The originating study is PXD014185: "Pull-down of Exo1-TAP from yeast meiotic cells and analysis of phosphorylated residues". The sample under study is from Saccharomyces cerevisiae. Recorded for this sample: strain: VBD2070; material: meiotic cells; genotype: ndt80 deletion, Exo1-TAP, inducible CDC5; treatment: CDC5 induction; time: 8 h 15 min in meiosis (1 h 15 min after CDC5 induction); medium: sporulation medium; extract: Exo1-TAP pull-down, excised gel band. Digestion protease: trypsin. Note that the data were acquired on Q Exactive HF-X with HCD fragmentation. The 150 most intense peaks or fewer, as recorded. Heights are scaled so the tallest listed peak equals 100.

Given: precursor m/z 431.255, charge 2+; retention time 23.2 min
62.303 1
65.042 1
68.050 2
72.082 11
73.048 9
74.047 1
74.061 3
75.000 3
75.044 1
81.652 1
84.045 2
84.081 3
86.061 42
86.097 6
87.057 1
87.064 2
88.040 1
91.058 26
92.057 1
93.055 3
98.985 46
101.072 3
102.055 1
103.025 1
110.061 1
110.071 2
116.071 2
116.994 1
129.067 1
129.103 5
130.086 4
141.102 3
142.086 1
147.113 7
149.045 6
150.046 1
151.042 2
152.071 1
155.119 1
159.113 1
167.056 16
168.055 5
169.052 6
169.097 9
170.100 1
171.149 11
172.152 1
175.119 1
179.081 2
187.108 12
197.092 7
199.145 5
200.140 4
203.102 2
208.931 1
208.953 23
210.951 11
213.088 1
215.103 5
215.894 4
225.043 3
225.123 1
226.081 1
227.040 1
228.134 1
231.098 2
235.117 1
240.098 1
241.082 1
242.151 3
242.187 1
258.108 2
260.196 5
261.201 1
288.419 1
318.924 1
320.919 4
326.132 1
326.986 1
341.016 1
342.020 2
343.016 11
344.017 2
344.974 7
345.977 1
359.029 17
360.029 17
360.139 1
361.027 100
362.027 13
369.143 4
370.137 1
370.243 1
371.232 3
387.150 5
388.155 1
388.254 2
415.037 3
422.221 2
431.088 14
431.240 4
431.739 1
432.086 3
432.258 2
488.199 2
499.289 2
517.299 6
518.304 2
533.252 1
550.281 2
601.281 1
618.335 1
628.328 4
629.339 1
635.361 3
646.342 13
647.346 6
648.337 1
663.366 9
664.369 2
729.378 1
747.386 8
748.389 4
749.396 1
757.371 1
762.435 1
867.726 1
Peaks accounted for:
y1 147.113
y4 422.221
y5 550.281
y6 663.366
y7 762.435
b2 199.145
y1-H2O 129.103
y1-NH3 130.086
y4-NH3^2 203.102
y5-NH3 533.252
y6-NH3 646.342
a2 171.149
V immonium 72.082
T immonium 74.061
Q-NH3 immonium 84.045
K-NH3 immonium 84.081
L/I immonium 86.097
Q immonium 101.072
a2 M+1 172.152
y6-NH3 M+1 647.346
y6 M+1 664.369
Top hit: VVLQTSSK
How sure: 0.90
PTMs: none | Elemental formula: C37H68N10O13 | Share of listed intensity explained: 15% | Bonds covered: 5 of 7 | Precursor neutral mass: 860.495 Da | Order not shown by the fragments: T5-S7